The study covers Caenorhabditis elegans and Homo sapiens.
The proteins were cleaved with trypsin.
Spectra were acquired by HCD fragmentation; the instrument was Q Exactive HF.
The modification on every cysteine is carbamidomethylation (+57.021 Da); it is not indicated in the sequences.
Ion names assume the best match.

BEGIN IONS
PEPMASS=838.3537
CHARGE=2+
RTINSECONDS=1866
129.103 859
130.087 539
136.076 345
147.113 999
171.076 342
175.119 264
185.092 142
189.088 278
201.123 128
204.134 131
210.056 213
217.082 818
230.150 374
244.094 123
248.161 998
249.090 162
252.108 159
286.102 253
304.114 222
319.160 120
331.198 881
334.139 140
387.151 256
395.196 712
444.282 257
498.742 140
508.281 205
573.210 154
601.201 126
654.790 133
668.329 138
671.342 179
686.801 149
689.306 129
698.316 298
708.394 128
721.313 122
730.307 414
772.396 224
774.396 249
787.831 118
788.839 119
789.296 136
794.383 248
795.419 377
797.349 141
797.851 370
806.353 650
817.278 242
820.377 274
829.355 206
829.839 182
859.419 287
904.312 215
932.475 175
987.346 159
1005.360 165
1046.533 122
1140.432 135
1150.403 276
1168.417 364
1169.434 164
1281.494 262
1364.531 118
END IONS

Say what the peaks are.
y1-H2O: 129.10
y1-NH3: 130.09
Imm-Y: 136.08
y1: 147.11
a2: 189.09
b2: 217.08
y2-H2O: 230.15
y2: 248.16
int(M(+15.99)T): 249.09
b3-H2O: 286.10
b3: 304.11
y3-CH4SO: 331.20
b4-H2O: 387.15
y3: 395.20
y4-CH4SO: 444.28
y8²⁺: 498.74
y4: 508.28
y5: 671.34
y11²⁺: 686.80
y12-CH4SO²⁺: 698.32
y6-CH4SO: 708.39
y12-H2O²⁺: 721.31
y12²⁺: 730.31
y6: 772.40
y13²⁺: 787.83
y7-CH4SO: 795.42
parent-CH4SO²⁺: 806.35
b7: 817.28
parent-H2O²⁺: 829.36
parent-NH3²⁺: 829.84
y7: 859.42
b8: 904.31
b9-H2O: 987.35
b9: 1005.36
a10: 1140.43
b10-H2O: 1150.40
b10: 1168.42
b11: 1281.49

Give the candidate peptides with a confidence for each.
TDSTCN(+0.98)HSTYIM(+15.99)TK [0.99]

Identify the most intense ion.
The ion observed at m/z 147.113 is y1. It represents the last residue (K), charge 1+.

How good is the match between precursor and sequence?
Taking 838.3505 as the calculated m/z, the error equals +3.8 ppm.